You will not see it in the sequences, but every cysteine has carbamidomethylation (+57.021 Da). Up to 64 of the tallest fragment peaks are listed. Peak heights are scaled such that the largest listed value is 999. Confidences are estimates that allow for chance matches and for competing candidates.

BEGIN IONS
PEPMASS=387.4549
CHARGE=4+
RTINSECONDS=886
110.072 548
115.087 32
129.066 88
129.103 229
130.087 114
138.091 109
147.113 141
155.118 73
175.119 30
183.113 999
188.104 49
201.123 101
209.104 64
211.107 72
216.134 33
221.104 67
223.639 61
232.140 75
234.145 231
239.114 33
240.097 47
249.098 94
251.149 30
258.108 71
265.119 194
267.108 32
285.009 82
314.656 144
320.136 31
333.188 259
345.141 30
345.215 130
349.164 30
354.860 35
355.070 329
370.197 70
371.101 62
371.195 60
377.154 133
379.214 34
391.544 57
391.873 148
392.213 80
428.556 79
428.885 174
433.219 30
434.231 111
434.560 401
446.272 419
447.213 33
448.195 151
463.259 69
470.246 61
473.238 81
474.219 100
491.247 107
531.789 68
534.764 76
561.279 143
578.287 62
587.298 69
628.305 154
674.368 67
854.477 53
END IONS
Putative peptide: EVQQHALIHQESK (0.99)
PTMs: none; Monoisotopic mass: 1545.7900 Da; Error: +0.3 ppm; Share of listed intensity explained: 30%; Backbone bonds with an ion: 8 of 12; Protein match: Zinc finger X-chromosomal protein (ZFX, P17010); Position in protein: 619-631; Organism: Homo sapiens; Measured neutral mass: 1545.790 Da; Residues whose order the peaks leave open: E1-Q4, Q10-E11
Peak labels: 110.072 [Imm-H] | 129.103 [y1-H2O] | 130.087 [y1-NH3] | 147.113 [y1] | 201.123 [a2] | 211.107 [b2-H2O] | 216.134 [y2-H2O] | 234.145 [y2] | 314.656 [y5++] | 345.141 [int(QES)] | 354.860 [y9+++] | 371.195 [y6++] | 463.259 [y8++] | 473.238 [y4-H2O] | 474.219 [y4-NH3] | 491.247 [y4] | 531.789 [y9++] | 628.305 [y5] | 854.477 [y7]

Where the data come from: The sample was taken from Homo sapiens. Peptides were generated by digestion with trypsin. The technique used to fragment the peptides was HCD.